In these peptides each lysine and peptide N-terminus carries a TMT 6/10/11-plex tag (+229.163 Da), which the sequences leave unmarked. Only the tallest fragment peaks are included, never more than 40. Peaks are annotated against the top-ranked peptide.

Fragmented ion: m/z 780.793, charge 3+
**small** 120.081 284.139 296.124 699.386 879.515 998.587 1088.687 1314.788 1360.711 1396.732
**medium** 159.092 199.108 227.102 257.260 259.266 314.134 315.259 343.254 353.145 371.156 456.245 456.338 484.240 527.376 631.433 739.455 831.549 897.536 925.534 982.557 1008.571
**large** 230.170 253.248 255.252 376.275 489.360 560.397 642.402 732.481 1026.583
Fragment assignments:
  159.092 immonium W
  199.108 internal-TP
  227.102 internal-PE
  230.170 tag ion
  284.139 internal-PW
  296.124 internal-PES-H2O
  314.134 internal-PES
  315.259 a1
  343.254 b1
  371.156 internal-PESG
  376.275 y1
  456.338 b2
  484.240 internal-PESGL
  489.360 y2
  527.376 b3
  560.397 y3
  631.433 y4
  642.402 b4
  732.481 y5
  739.455 b5
  831.549 y6
  897.536 a6
  925.534 b6
  998.587 a7
  1008.571 b7-H2O
  1026.583 b7
  1088.687 y9
  1314.788 y11
  1396.732 b11
ID: LLADPWTPESGLVTAALK 0.99
Molecular formula: C103[13C]8H180N22[15N]2O30 | Calculated monoisotopic mass: 2339.3506 Da | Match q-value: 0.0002 | Protein match: Long chain acyl-CoA synthetase 8 (KIW84_053074, A0A9D4WRR2) | Protein positions: 690-707 | Protein's organism: Pisum sativum | Neutral mass: 2339.357 Da | Residues the ladder does not order: P8-E9, S10-G11

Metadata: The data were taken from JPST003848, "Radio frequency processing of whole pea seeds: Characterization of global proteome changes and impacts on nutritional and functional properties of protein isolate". The sample derives from Lathyrus oleraceus subsp. oleraceus. Experimental condition: material: seed protein isolate. Proteolysis was carried out with trypsin. Analysis was carried out on Q Exactive.